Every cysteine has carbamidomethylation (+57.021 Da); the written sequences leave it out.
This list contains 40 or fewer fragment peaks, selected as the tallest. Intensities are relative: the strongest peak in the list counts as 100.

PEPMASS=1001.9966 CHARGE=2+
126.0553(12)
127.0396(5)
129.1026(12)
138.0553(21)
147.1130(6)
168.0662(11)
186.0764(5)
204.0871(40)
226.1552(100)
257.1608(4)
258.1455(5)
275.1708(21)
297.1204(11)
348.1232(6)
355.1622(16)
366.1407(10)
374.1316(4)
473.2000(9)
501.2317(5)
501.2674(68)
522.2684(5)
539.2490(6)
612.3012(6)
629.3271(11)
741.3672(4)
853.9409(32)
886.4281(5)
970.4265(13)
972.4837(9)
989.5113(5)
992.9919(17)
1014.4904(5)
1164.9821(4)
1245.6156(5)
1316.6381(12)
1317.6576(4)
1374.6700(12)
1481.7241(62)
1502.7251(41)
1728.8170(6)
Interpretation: [-17.0265]-QGQPKPELQQQEQPEQK (prob. 99%)
Calculated monoisotopic mass: 2001.9756 Da
Bonds covered: 9 of 16
Protein's organism: Homo sapiens
Measured neutral mass: 2001.979 Da
Residues whose order the peaks leave open: Q1-Q3, P4-K5, P6-Q9, P14-E15
Fragment matches: int PK 226.1552 | y(4) 501.2674 | y(12) 1481.7241 | b(13) 1502.7251 | y(14)^2+ 853.9409 | y(2) 275.1708 | prec-H2O^2+ 992.9919 | int EQP 355.1622 | b(12) 1374.6700 | y(1)-H2O 129.1026 | y(5) 629.3271 | b(3) 297.1204 | b(9)-NH3 972.4837 | y(1) 147.1130 | b(15) 1728.8170 | y(5)-NH3 612.3012 | y(7) 886.4281 | y(8) 1014.4904 | b(11) 1245.6156 | b(5) 522.2684 | b(9) 989.5113 | y(2)-NH3 258.1455 | y(12)^2+ 741.3672 | y(2)-H2O 257.1608

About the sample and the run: Sampled organism(s): Homo sapiens. Experimental condition: material: cells; strain: 143B.TK- and its rho0 derivative (mixed); method: SILAC labelling, Q Exactive; silac mix: rho0 cells versus parental 143B.TK- cells. Digestion: trypsin. Spectra were acquired by HCD fragmentation.